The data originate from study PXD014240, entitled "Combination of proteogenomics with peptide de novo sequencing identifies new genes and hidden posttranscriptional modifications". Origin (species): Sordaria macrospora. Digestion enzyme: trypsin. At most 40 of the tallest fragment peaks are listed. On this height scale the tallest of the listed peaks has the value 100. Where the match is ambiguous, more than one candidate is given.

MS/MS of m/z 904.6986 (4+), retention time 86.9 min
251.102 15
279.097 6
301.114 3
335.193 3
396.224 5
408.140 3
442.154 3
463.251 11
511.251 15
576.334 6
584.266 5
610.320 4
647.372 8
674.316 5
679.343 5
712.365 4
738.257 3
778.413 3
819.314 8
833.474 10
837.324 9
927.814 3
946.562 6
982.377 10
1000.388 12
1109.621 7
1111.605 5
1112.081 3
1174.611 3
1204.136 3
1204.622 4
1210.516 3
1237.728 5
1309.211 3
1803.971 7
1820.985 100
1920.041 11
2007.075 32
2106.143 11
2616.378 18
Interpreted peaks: 335.193 (y3), 463.251 (y5), 576.334 (y6), 647.372 (y7), 833.474 (y9), 946.562 (y10), 1109.621 (y11), 1820.985 (y18), 1920.041 (y19), 2007.075 (y20), 2106.143 (y21), 2616.378 (y26), 279.097 (b2), 408.140 (b3), 738.257 (b7), 837.324 (b8), 1000.388 (b9), 1210.516 (b11), 819.314 (b8-H2O), 982.377 (b9-H2O), 251.102 (a2), 301.114 (internal-GQD), 396.224 (internal-PLGQ), 511.251 (internal-PLGQD), 584.266 (internal-PGSLND), 610.320 (internal-PLGQDV)
Call: DYEGTGDVYPLGQDVSVPGSLNDKYLSVAIGASTK
Conf.: firm
Modifications: none | Molecular formula: C159H247N39O57 | Explained intensity: 85% | Backbone bonds with an ion: 17 of 34 | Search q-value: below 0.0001 | Taxon: Sordaria macrospora | Neutral mass: 3614.765 Da | Order taken from the database: D1-Y2, G4-D7, P10-L11, G12-D14, P18-K24, S27-V28, G31-A32, S33-K35